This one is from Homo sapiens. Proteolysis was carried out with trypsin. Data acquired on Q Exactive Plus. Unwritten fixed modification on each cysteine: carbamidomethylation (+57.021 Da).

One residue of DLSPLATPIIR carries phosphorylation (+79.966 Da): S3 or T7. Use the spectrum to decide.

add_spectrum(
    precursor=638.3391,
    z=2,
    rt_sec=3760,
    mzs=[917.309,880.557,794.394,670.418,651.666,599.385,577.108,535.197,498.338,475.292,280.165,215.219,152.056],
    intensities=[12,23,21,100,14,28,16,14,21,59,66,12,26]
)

For y(5) at 599.385, y(6) at 670.418 and y(8) at 880.557, S3 gives a match and placement on T7 gives none. Site = S3; peptide = DLS[+79.9663]PLATPIIR.

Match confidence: near certain, 99%
Annotated peaks: 498.338 is y(4), 599.385 is y(5) +T, 670.418 is y(6) +A, 880.557 is y(8) +PL, 475.292 is y(9)-H3PO4²⁺